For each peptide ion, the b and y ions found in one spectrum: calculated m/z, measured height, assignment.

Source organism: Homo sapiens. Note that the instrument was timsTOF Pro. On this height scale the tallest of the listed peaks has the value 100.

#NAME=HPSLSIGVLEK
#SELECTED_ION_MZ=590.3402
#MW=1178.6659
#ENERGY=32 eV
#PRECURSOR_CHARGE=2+
m/z & I (%) & label \\
235.119 & 50 & b2 \\
389.239 & 56 & y3 \\
522.267 & 31 & b5 \\
545.329 & 51 & y5 \\
658.413 & 34 & y6 \\
692.373 & 44 & b7 \\
745.445 & 34 & y7 \\
791.441 & 49 & b8 \\
904.525 & 100 & b9 \\
945.562 & 25 & y9 \\
1042.614 & 47 & y10 \\

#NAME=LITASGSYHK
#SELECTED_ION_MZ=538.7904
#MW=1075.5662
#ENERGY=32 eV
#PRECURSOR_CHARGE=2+
m/z & I (%) & label \\
447.235 & 34 & y3 \\
534.267 & 53 & y4 \\
591.289 & 50 & y5 \\
678.321 & 100 & y6 \\
749.358 & 31 & y7 \\
850.405 & 93 & y8 \\
963.489 & 18 & y9 \\

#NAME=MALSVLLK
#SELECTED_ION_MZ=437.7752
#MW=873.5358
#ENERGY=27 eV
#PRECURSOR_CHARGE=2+
m/z & I (%) & label \\
203.085 & 39 & b2 \\
316.169 & 31 & b3 \\
373.281 & 35 & y3 \\
472.349 & 29 & y4 \\
559.381 & 100 & y5 \\
672.465 & 9 & y6 \\
743.503 & 47 & y7 \\

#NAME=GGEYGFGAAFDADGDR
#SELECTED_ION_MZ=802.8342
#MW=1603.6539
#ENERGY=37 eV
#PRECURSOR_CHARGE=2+
m/z & I (%) & label \\
347.167 & 47 & y3 \\
407.156 & 28 & b4 \\
464.178 & 43 & b5 \\
533.231 & 21 & y5 \\
611.246 & 52 & b6 \\
648.258 & 17 & y6 \\
668.267 & 12 & b7 \\
739.305 & 40 & b8 \\
795.327 & 30 & y7 \\
810.342 & 26 & b9 \\
866.364 & 40 & y8 \\
937.401 & 44 & y9 \\
957.410 & 27 & b10 \\
994.422 & 100 & y10 \\
1141.491 & 31 & y11 \\
1143.474 & 12 & b12 \\
1198.512 & 57 & y12 \\
1361.576 & 28 & y13 \\

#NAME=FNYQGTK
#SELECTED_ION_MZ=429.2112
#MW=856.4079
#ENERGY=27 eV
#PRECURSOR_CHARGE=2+
m/z & I (%) & label \\
262.119 & 100 & b2 \\
305.182 & 58 & y3 \\
433.241 & 29 & y4 \\
596.304 & 49 & y5 \\
710.347 & 31 & y6 \\

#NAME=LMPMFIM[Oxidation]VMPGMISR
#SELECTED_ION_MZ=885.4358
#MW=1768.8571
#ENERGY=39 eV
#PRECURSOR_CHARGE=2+
m/z & I (%) & label \\
563.297 & 79 & y5 \\
620.294 & 19 & b5 \\
660.350 & 55 & y6 \\
733.378 & 33 & b6 \\
791.390 & 62 & y7 \\
880.413 & 72 & b7 \\
890.459 & 50 & y8 \\
979.481 & 58 & b8 \\
1037.494 & 48 & y9 \\
1150.578 & 100 & y10 \\

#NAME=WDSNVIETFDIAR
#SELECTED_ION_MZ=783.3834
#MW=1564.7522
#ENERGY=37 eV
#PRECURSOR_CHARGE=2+
m/z & I (%) & label \\
246.156 & 42 & y2 \\
302.114 & 54 & b2 \\
359.240 & 82 & y3 \\
389.146 & 56 & b3 \\
474.267 & 42 & y4 \\
503.188 & 44 & b4 \\
602.257 & 66 & b5 \\
621.336 & 45 & y5 \\
715.341 & 29 & b6 \\
722.383 & 90 & y6 \\
844.384 & 4 & b7 \\
851.426 & 93 & y7 \\
964.510 & 100 & y8 \\
1063.578 & 25 & y9 \\
1177.621 & 27 & y10 \\
1264.653 & 53 & y11 \\
1379.680 & 23 & y12 \\

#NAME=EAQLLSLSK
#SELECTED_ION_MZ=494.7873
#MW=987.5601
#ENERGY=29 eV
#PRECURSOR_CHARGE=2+
m/z & I (%) & label \\
329.146 & 50 & b3 \\
434.261 & 100 & y4 \\
547.345 & 61 & y5 \\
660.429 & 67 & y6 \\
788.488 & 71 & y7 \\
859.525 & 29 & y8 \\

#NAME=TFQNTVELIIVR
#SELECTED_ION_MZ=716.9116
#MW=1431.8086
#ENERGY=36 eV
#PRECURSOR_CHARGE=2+
m/z & I (%) & label \\
249.123 & 58 & b2 \\
387.271 & 88 & y3 \\
491.225 & 50 & b4 \\
500.355 & 49 & y4 \\
592.273 & 52 & b5 \\
613.440 & 63 & y5 \\
691.341 & 55 & b6 \\
742.482 & 94 & y6 \\
841.551 & 82 & y7 \\
933.468 & 36 & b8 \\
942.598 & 52 & y8 \\
1056.641 & 100 & y9 \\
1184.700 & 51 & y10 \\